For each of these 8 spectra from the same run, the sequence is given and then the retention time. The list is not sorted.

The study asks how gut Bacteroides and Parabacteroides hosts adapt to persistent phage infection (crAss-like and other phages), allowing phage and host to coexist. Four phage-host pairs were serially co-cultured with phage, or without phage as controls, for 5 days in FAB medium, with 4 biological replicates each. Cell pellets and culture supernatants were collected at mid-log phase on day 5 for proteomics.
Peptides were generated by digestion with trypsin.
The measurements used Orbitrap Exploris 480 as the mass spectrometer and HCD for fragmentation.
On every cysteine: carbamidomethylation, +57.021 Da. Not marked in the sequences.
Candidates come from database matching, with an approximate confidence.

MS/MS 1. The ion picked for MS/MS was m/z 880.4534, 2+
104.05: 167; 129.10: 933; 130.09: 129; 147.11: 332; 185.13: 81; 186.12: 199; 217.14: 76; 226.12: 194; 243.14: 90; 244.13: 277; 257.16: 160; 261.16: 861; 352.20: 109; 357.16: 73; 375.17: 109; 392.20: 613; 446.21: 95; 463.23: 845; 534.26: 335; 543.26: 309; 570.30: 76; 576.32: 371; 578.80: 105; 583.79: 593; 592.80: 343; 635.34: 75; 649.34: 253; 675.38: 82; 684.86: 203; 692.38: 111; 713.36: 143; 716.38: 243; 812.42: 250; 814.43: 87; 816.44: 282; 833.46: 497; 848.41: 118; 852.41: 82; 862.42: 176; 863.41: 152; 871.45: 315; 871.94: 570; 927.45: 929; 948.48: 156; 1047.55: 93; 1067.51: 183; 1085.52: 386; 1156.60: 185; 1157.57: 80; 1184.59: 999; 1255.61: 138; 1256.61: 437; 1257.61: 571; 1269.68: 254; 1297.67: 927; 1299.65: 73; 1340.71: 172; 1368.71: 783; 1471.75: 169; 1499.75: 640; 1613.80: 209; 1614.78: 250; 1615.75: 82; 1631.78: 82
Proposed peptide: VNDREVVDGTVIAMNK
Confidence in the match: confident, 99%
Fragment matches: 147.11 is y1 | 261.16 is y2 | 392.20 is y3 | 463.23 is y4 | 576.32 is y5 | 675.38 is y6 | 833.46 is y8 | 948.48 is y9 | 1047.55 is y10 | 716.38 is y13 2+ | 713.36 is b6 | 812.42 is b7 | 927.45 is b8 | 1085.52 is b10 | 543.26 is b10 2+ | 1184.59 is b11 | 592.80 is b11 2+ | 1297.67 is b12 | 649.34 is b12 2+ | 1368.71 is b13 | 684.86 is b13 2+ | 1499.75 is b14 | 1613.80 is b15 | 129.10 is y1-H2O | 130.09 is y1-NH3 | 243.14 is y2-H2O | 244.13 is y2-NH3 | 375.17 is y3-NH3 | 446.21 is y4-NH3 | 1067.51 is b10-H2O | 534.26 is b10-H2O 2+ | 583.79 is b11-H2O 2+ | 186.12 is a2 | 1156.60 is a11 | 1269.68 is a12 | 1340.71 is a13 | 1471.75 is a14 | 871.45 is precursor-H2O 2+ | 871.94 is precursor-NH3 2+ | 185.13 is internal-IA | 104.05 is immonium M
RT (min): 57.0

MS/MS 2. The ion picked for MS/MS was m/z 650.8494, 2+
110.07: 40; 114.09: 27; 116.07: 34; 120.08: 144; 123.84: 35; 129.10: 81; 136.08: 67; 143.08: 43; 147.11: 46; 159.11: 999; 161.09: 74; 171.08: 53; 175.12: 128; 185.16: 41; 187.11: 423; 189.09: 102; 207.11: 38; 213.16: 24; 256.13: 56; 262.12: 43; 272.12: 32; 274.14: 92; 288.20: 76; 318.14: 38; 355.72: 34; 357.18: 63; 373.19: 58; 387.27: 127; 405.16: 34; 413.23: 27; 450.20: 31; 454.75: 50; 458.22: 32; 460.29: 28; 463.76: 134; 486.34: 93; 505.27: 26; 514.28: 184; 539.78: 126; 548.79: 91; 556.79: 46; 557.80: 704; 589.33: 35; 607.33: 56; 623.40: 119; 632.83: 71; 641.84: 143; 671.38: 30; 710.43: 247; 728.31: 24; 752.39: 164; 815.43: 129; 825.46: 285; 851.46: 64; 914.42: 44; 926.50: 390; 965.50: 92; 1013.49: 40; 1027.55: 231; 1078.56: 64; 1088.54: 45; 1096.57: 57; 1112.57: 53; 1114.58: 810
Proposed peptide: SVSTTDSHVVLR
Confidence in the match: confident, 99%
Fragment matches: 175.12 is y1 | 288.20 is y2 | 387.27 is y3 | 486.34 is y4 | 623.40 is y5 | 710.43 is y6 | 355.72 is y6 2+ | 825.46 is y7 | 413.23 is y7 2+ | 926.50 is y8 | 463.76 is y8 2+ | 1027.55 is y9 | 514.28 is y9 2+ | 1114.58 is y10 | 557.80 is y10 2+ | 607.33 is y11 2+ | 187.11 is b2 | 274.14 is b3 | 914.42 is b9 | 1013.49 is b10 | 454.75 is y8-H2O 2+ | 505.27 is y9-H2O 2+ | 1096.57 is y10-H2O | 548.79 is y10-H2O 2+ | 256.13 is b3-H2O | 357.18 is b4-H2O | 458.22 is b5-H2O | 159.11 is a2 | 641.84 is precursor-H2O 2+ | 161.09 is internal-ST-CO | 171.08 is internal-ST-H2O | 185.16 is internal-VL-CO | 189.09 is internal-ST | 213.16 is internal-VL | 405.16 is internal-STTD | 110.07 is immonium H
RT (min): 41.3

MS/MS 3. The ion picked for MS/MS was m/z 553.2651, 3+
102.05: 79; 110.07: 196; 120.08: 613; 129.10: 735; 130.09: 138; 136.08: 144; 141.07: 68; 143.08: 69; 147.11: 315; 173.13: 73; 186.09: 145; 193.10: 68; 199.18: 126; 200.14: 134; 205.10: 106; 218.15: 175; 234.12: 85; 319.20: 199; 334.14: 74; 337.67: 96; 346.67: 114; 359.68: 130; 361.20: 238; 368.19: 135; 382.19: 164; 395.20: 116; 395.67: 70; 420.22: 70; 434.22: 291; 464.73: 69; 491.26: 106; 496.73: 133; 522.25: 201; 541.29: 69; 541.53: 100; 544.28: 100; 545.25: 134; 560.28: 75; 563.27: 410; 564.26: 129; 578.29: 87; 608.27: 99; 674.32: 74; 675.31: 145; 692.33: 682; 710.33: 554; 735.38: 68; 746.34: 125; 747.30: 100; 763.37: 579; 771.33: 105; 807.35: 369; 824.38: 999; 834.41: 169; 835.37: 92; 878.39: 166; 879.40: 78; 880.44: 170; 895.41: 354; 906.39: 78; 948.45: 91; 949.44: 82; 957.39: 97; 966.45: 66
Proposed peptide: AKGYASNAANFEDTAK
Confidence in the match: confident, 99%
Fragment matches: 147.11 is y1 | 218.15 is y2 | 319.20 is y3 | 434.22 is y4 | 563.27 is y5 | 710.33 is y6 | 824.38 is y7 | 895.41 is y8 | 966.45 is y9 | 200.14 is b2 | 420.22 is b4 | 491.26 is b5 | 578.29 is b6 | 692.33 is b7 | 346.67 is b7 2+ | 763.37 is b8 | 382.19 is b8 2+ | 834.41 is b9 | 948.45 is b10 | 129.10 is y1-H2O | 130.09 is y1-NH3 | 545.25 is y5-H2O | 807.35 is y7-NH3 | 878.39 is y8-NH3 | 120.08 is b3-H2O 2+ | 560.28 is b6-H2O | 674.32 is b7-H2O | 675.31 is b7-NH3 | 337.67 is b7-H2O 2+ | 746.34 is b8-NH3 | 735.38 is a8 | 143.08 is internal-AA | 186.09 is internal-NA | 102.05 is immonium E | 136.08 is immonium Y
RT (min): 41.0

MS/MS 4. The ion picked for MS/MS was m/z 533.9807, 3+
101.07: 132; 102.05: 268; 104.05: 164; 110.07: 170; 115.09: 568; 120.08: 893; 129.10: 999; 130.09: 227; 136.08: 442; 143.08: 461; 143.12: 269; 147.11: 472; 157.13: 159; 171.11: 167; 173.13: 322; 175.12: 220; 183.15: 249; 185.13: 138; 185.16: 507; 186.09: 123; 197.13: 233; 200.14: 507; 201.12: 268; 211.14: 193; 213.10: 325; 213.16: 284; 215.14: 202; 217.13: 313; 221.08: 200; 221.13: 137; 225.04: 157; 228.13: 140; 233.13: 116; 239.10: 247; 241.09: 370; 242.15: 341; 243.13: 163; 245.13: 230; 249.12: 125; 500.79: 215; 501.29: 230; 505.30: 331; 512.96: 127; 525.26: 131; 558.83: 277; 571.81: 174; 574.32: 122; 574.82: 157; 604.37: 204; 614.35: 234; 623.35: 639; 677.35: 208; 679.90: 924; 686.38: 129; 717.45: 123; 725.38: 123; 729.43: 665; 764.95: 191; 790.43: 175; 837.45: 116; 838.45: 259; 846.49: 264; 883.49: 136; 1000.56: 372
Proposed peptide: AAVLEAAKELVASSLK
Confidence in the match: confident, 99%
Fragment matches: 147.11 is y1 | 505.30 is y5 | 604.37 is y6 | 717.45 is y7 | 846.49 is y8 | 558.83 is y11 2+ | 623.35 is y12 2+ | 679.90 is y13 2+ | 729.43 is y14 2+ | 764.95 is y15 2+ | 143.08 is b2 | 242.15 is b3 | 883.49 is b9 | 129.10 is y1-H2O | 130.09 is y1-NH3 | 614.35 is y12-H2O 2+ | 115.09 is a2 | 102.05 is immonium E
RT (min): 93.7

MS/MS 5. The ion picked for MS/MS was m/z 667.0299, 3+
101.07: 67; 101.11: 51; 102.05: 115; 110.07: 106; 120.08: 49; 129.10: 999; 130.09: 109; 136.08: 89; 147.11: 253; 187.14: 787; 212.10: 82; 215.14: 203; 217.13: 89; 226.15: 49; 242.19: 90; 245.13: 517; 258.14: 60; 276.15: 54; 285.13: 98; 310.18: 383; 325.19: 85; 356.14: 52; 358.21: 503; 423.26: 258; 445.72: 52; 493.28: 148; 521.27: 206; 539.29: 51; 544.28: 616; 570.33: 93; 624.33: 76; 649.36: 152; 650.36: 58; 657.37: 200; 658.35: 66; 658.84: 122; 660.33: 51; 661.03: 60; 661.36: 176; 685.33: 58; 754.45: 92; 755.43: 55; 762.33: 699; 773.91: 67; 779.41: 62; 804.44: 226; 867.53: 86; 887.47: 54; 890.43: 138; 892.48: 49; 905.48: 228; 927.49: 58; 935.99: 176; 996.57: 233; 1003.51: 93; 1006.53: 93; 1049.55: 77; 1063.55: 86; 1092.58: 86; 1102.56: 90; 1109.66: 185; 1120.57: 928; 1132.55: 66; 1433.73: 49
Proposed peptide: KPNIITSLELKPEEMEK
Confidence in the match: confident, 99%
Fragment matches: 147.11 is y1 | 276.15 is y2 | 762.33 is y6 | 890.43 is y7 | 445.72 is y7 2+ | 1003.51 is y8 | 1132.55 is y9 | 1433.73 is y12 | 773.91 is y13 2+ | 887.47 is y15 2+ | 935.99 is y16 2+ | 624.33 is y16 3+ | 226.15 is b2 | 754.45 is b7 | 867.53 is b8 | 996.57 is b9 | 1109.66 is b10 | 129.10 is y1-H2O | 130.09 is y1-NH3 | 258.14 is y2-H2O | 927.49 is y16-NH3 2+ | 101.11 is a1 | 661.03 is precursor-H2O 3+ | 661.36 is precursor-NH3 3+ | 325.19 is internal-PNI | 356.14 is internal-PEE | 102.05 is immonium E
Apparently also in the isolation window: TIGGTTFLPGTNR/2 at m/z 667.86, with 215.14 is b2 | 544.28 is y5 | 657.37 is y6 | 804.44 is y7 | 905.48 is y8 | 1006.53 is y9 | 1063.55 is y10 | 1120.57 is y11
RT (min): 64.6

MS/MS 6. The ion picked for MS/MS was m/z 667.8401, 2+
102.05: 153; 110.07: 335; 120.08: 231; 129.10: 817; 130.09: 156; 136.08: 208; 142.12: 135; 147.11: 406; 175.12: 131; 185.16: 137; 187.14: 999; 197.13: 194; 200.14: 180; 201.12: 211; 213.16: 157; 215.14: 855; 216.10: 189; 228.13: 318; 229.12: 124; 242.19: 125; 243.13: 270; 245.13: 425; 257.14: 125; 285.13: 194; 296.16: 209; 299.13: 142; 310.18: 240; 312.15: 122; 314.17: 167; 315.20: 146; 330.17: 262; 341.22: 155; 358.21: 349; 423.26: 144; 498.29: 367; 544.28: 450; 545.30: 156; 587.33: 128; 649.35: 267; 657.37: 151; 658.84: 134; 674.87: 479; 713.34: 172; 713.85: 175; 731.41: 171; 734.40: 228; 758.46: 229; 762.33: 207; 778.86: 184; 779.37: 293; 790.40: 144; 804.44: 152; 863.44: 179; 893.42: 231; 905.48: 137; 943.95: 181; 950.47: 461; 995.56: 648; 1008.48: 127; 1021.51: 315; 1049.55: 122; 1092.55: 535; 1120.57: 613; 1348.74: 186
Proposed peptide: ELAASEFFGHVK
Confidence in the match: confident, 99%
Fragment matches: 147.11 is y1 | 587.33 is y5 | 734.40 is y6 | 863.44 is y7 | 950.47 is y8 | 1021.51 is y9 | 1092.55 is y10 | 243.13 is b2 | 314.17 is b3 | 129.10 is y1-H2O | 130.09 is y1-NH3 | 296.16 is b3-H2O | 102.05 is a1 | 215.14 is a2 | 658.84 is precursor-H2O 2+ | 110.07 is immonium H | 120.08 is immonium F
Apparently also in the isolation window: TIGGTTFLPGTNR/2 at m/z 667.86, with 175.12 is y1 | 544.28 is y5 | 657.37 is y6 | 804.44 is y7 | 905.48 is y8 | 1120.57 is y11
RT (min): 65.1

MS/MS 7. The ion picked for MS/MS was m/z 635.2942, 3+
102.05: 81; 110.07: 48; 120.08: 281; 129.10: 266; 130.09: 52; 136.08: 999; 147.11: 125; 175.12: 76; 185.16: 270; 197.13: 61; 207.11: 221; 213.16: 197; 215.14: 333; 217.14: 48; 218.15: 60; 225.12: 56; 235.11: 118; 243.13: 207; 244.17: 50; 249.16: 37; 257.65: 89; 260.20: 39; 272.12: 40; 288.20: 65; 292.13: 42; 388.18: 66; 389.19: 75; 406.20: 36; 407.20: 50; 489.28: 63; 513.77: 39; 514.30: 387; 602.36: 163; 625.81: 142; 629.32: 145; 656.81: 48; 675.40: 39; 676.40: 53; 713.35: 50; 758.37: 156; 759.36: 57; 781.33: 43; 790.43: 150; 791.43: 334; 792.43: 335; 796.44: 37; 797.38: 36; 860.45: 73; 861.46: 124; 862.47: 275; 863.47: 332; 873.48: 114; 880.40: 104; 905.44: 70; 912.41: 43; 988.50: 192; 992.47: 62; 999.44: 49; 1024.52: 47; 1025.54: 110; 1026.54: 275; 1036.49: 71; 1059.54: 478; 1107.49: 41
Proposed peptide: YKDGVAYDSFEDPELR
Confidence in the match: confident, 99%
Fragment matches: 175.12 is y1 | 288.20 is y2 | 514.30 is y4 | 257.65 is y4 2+ | 629.32 is y5 | 758.37 is y6 | 905.44 is y7 | 992.47 is y8 | 1107.49 is y9 | 797.38 is b7 | 912.41 is b8 | 999.44 is b9 | 272.12 is internal-DGV | 102.05 is immonium E | 120.08 is immonium F | 136.08 is immonium Y
RT (min): 63.9

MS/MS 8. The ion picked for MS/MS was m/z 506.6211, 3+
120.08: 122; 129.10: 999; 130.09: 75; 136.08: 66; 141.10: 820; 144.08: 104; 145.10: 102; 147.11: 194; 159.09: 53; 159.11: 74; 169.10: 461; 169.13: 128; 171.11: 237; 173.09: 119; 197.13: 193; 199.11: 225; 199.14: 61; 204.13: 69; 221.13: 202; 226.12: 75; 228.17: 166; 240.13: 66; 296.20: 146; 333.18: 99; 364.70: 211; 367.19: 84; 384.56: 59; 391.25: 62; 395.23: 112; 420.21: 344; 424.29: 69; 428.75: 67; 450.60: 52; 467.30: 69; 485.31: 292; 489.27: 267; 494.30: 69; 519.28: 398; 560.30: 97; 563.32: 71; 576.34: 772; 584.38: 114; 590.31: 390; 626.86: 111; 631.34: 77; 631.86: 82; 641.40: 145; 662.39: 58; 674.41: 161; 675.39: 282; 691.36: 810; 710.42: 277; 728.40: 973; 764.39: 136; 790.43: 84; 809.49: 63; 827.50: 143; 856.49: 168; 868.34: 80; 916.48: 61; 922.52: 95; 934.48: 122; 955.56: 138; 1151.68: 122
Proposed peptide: KLGSVVGSVTAVSGEK
Confidence in the match: confident, 99%
Fragment matches: 147.11 is y1 | 333.18 is y3 | 420.21 is y4 | 519.28 is y5 | 590.31 is y6 | 691.36 is y7 | 790.43 is y8 | 934.48 is y10 | 485.31 is b5 | 584.38 is b6 | 641.40 is b7 | 827.50 is b9 | 129.10 is y1-H2O | 130.09 is y1-NH3 | 916.48 is y10-H2O | 141.10 is b3-H2O 2+ | 467.30 is b5-H2O | 710.42 is b8-H2O | 809.49 is b9-H2O
RT (min): 51.1